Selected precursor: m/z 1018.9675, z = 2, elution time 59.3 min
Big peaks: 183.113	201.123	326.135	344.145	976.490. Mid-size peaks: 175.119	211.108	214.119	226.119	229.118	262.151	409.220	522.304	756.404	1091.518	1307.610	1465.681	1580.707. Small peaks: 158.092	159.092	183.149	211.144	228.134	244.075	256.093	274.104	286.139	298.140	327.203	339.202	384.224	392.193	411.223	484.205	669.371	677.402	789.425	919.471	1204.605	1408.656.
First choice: EVDLDGTCLDGYSFIFSR
Est. probability: 99%
Modified residues: none
Error: +0.4 ppm
Intensity explained: 78%
Cleavages seen: 16 of 17
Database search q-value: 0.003
Order taken from the database: E1-V2
Marked peaks:
a2 201.123
b3-H2O 326.135
y8 976.490
b3 344.145
b2 229.118
b2-H2O 211.108
y3 409.220
y1 175.119
y9 1091.518
y13 1465.681
y6 756.404
y11 1307.610
y2 262.151
y14 1580.707
y4 522.304
y10 1204.605
y5 669.371
int(DGT) 274.104
y12 1408.656
y3-NH3 392.193
int(DGT-H2O) 256.093
y1-NH3 158.092
y7 919.471
int(LDG) 286.139

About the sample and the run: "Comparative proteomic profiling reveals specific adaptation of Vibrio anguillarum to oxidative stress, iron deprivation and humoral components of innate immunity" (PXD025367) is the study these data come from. Conditions of this sample: organism: Vibrio anguillarum. Protein digestion was performed with trypsin. Fragmentation was carried out by HCD, with Q Exactive as the instrument.